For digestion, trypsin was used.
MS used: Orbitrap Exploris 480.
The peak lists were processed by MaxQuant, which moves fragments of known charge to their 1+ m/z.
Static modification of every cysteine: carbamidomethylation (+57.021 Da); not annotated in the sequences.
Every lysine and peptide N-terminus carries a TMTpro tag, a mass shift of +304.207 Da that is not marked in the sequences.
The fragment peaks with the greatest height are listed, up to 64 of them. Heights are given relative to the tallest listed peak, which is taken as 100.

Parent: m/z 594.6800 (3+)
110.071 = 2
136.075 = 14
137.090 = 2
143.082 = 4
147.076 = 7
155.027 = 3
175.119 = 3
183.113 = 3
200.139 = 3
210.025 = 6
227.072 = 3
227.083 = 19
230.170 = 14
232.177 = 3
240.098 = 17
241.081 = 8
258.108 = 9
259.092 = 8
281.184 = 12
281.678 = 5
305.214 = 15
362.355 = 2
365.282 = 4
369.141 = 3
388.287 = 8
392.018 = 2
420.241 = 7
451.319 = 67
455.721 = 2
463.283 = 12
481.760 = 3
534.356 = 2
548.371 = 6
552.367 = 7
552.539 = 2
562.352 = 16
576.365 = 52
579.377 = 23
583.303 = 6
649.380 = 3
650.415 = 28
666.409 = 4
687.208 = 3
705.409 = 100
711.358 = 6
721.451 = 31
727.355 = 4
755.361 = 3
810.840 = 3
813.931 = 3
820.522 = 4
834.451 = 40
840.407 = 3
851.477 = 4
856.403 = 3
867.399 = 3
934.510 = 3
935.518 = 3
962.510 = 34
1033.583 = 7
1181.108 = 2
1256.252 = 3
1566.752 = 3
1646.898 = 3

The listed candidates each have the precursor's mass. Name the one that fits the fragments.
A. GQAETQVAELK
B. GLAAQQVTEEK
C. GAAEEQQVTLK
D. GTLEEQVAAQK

D, i.e. GTLEEQVAAQK. Match counts for b and y ions: 1 for A, 1 for B, 1 for C and 10 for D.

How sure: 99%
Peak labels: 143.082 (int(AA)), 240.098 (int(EQ-H2O)), 241.081 (int(EE-H2O)), 258.108 (int(EQ)), 259.092 (int(EE)), 281.678 (y2-NH3++), 305.214 (cleaved tag), 451.319 (y1), 463.283 (b2), 548.371 (a3), 562.352 (y2-NH3), 576.365 (b3), 579.377 (y2), 650.415 (y3), 705.409 (b4), 721.451 (y4), 820.522 (y5), 834.451 (b5), 934.510 (a6), 962.510 (b6)